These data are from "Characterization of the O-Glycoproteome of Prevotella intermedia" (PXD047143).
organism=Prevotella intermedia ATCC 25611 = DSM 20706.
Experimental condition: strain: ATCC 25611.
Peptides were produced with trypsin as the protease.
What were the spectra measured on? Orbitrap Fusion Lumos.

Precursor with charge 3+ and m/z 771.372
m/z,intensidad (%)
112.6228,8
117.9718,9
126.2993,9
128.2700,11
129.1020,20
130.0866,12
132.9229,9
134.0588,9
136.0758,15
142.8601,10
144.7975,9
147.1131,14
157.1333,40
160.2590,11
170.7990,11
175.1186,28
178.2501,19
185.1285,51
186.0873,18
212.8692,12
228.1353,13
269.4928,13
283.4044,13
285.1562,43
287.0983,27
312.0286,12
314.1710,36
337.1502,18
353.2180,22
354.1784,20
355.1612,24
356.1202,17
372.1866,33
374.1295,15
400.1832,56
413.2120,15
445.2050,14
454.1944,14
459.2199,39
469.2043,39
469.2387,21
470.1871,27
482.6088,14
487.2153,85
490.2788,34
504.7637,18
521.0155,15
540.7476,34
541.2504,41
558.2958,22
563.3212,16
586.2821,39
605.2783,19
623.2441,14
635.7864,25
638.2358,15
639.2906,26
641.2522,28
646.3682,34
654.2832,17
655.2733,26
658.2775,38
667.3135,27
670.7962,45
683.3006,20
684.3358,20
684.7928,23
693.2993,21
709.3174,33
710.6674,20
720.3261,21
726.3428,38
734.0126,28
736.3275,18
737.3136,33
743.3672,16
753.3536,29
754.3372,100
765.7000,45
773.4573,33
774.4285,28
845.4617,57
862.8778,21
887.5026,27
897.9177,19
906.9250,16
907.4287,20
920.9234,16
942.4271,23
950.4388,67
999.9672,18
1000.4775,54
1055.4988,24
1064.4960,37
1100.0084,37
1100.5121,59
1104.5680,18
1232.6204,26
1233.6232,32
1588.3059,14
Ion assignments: 157.13 = a2, 175.12 = y1, 185.13 = b2, 285.16 = internal-QGV, 314.17 = b3, 490.28 = y4, 646.37 = y6, 684.79 = y12-NH3^2, 693.30 = y12^2, 765.70 = prec-NH3^3, 774.43 = y7, 845.46 = y8, 897.92 = y16-H2O^2, 906.93 = y16^2, 907.43 = y16^2 isotope, 950.44 = y17^2, 999.97 = y18^2, 1055.50 = y19-H2O^2, 1064.50 = y19^2, 1100.01 = y20^2, 1100.51 = y20^2 isotope, 1104.57 = y10, 1232.62 = y11, 1233.62 = y11 isotope
Possible peptides: {"LAEVSNSIIDQC(cam)VAQGVPFAR with a calcium ion in place of two protons (+37.947 Da) (unlocalised)": 0.90}
Organism: Prevotella intermedia